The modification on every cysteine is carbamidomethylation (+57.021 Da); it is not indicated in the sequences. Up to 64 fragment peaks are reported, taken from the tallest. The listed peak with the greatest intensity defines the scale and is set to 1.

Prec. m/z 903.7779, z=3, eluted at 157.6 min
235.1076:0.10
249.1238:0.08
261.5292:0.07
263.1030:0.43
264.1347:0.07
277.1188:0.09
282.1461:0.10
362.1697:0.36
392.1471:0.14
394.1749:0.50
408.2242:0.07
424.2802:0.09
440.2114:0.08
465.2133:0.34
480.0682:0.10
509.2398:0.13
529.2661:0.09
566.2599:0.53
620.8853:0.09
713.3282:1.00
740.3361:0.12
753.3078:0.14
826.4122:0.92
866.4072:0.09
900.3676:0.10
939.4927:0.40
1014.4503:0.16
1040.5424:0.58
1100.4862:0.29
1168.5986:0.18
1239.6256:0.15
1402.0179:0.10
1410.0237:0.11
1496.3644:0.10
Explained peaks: y3 394.1749; y4 465.2133; y5 566.2599; y6 713.3282; y7 826.4122; y8 939.4927; y9 1040.5424; y10 1168.5986; y11 1239.6256; b2 263.1030; b3 362.1697; b4 509.2398; b6 753.3078; b7 900.3676; b9 1100.4862; a2 235.1076; internal-FT 249.1238; internal-FE 277.1188; internal-FED 392.1471
Best hit: FDVFEDFISPTTAAQTLLFTACSK
Est. probability: 99%
Modified residues: only the fixed ones
Error: +2.8 ppm
Bond coverage: 15 of 23
Protein: Importin-7 (Ipo7, Q9EPL8)
Residues: 380-403

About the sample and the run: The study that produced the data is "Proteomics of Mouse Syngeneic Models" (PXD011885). This one is from Mus musculus. Conditions of this sample: strain: LLCsr; tumor type: lung cancer; extract: membrane-enriched fraction. The peptides come from proteins digested with trypsin. The peptide ions were fragmented by HCD; the mass spectrometer was Q Exactive.